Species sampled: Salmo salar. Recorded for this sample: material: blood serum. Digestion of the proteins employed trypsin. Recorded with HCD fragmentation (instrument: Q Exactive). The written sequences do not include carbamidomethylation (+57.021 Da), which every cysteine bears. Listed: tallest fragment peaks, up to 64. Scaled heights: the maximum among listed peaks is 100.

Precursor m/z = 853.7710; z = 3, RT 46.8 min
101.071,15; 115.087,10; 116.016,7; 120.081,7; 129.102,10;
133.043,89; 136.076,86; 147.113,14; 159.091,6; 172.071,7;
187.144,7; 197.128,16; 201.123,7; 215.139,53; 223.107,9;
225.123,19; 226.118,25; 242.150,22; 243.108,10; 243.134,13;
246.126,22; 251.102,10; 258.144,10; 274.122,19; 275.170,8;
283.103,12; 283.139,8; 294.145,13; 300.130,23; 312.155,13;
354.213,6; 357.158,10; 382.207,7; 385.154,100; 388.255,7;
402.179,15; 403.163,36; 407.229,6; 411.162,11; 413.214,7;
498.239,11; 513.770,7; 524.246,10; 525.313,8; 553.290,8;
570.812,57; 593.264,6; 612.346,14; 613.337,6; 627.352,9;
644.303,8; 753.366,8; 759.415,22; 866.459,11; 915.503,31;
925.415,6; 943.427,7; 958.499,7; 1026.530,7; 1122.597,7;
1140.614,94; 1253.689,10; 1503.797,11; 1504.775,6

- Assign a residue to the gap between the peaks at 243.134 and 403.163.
  The gap amounts to 160.029; the matching residue is cysteine (C) with carbamidomethylation at residue mass 160.031.

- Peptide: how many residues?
  Length: 22 residues.

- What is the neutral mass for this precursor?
  Neutral mass = 3 × (m/z − 1.00728) = 2558.291 Da.

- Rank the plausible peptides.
  ELCLQGNQISYLPQGVFSHLQK
Conf.: firm

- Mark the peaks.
  y1: 147.113
y2: 275.170
y3: 388.255
y4: 525.313
y5: 612.346
y6: 759.415
y8: 915.503
y10: 1140.614
y10^2: 570.812
y11: 1253.689
y11^2: 627.352
y13: 1503.797
y17^2: 958.499
b2: 243.134
b3: 403.163
b5: 644.303
b8: 943.427
y1-H2O: 129.102
y2-NH3: 258.144
y9-NH3: 1026.530
y9-NH3^2: 513.770
y10-H2O: 1122.597
b2-H2O: 225.123
b3-H2O: 385.154
b4-H2O: 498.239
b8-H2O: 925.415
a2: 215.139
int. GN: 172.071
int. IS: 201.123
int. SY-CO: 223.107
int. PQ: 226.118
int. LQ: 242.150
int. NQ: 243.108
int. LC-CO: 246.126
int. SY: 251.102
int. LC: 274.122
int. PQG: 283.139
int. QGN: 300.130
int. PQGV: 382.207
int. CLQ: 402.179
int. LQGN: 413.214
imm Q: 101.071
imm F: 120.081
imm C(cam): 133.043
imm Y: 136.076

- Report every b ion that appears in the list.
  b2, b3, b5 and b8.

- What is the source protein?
  Carboxypeptidase N subunit 2 (zgc:153913, A0A1S3QZ02), residues 226 to 247.